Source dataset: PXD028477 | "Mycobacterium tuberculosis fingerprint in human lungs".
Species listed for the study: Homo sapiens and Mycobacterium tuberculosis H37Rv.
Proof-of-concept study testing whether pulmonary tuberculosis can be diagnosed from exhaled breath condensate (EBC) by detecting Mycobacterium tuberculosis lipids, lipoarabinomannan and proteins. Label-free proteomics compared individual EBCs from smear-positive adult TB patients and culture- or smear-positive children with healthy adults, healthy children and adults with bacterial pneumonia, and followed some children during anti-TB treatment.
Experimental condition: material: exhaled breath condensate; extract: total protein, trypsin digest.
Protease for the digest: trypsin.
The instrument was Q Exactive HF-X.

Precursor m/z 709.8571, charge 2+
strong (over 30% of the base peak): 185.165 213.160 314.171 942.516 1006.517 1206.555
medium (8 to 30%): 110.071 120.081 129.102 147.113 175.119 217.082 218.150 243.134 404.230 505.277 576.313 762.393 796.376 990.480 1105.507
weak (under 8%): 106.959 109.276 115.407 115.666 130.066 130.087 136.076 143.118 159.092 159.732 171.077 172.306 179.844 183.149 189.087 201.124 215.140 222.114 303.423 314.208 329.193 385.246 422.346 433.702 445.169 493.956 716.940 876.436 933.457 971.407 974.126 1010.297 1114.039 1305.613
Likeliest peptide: LVTDGGNWATWAK (high)
Modified residues: none
Formula: C65H95N17O19
Monoisotopic mass: 1417.6990 Da
Mass error: +0.4 ppm
Intensity explained: 55%
Protein: Conserved protein (Rv1919c, O53961)
Protein positions: 24-36
Measured neutral mass: 1417.700 Da
Order taken from the database: none
Fragment annotation: a2 at 185.165; y11 at 1206.555; b2 at 213.160; y9 at 990.480; y10 at 1105.507; y1-H2O at 129.102; y5 at 576.313; y4 at 505.277; y2 at 218.150; y6 at 762.393; y1 at 147.113; y3 at 404.230; TD internal at 217.082; W immonium at 159.092; b3 at 314.208; y1-NH3 at 130.087; y2-NH3 at 201.124; y8 at 933.457; y7 at 876.436; y12 at 1305.613; TD-CO internal at 189.087